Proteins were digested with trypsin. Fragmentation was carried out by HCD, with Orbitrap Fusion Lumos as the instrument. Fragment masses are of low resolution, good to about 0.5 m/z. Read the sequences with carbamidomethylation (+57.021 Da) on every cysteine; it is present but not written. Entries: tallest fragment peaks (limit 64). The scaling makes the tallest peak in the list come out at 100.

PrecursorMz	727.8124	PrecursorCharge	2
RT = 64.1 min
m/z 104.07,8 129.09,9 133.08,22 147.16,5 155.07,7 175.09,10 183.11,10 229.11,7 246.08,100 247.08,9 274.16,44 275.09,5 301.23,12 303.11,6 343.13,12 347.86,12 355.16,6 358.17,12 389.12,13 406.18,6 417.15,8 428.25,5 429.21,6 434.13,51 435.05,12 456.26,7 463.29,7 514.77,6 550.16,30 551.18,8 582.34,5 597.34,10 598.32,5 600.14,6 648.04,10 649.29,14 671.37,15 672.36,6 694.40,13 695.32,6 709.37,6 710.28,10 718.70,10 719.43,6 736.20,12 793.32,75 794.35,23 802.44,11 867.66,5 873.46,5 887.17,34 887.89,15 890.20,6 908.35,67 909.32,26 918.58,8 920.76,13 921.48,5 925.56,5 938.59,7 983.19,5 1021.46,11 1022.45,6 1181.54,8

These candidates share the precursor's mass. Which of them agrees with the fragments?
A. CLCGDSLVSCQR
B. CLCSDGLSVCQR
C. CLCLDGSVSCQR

CLCLDGSVSCQR, choice C. Matched fragment ions of the b and y series: 10 for A, 9 for B and 14 for C.

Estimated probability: 99%
Annotated peaks:
* 133.08 = a1
* 175.09 = y1
* 246.08 = a2
* 274.16 = b2
* 303.11 = y2
* 406.18 = a3
* 417.15 = b3-NH3
* 434.13 = b3
* 435.05 = b3 iso1
* 463.29 = y3
* 550.16 = y4
* 551.18 = y4 iso1
* 648.04 = y11^2
* 649.29 = y5
* 718.70 = precursor-H2O^2
* 736.20 = y6
* 793.32 = y7
* 794.35 = y7 iso1
* 908.35 = y8
* 909.32 = y8 iso1
* 1021.46 = y9
* 1022.45 = y9 iso1
* 1181.54 = y10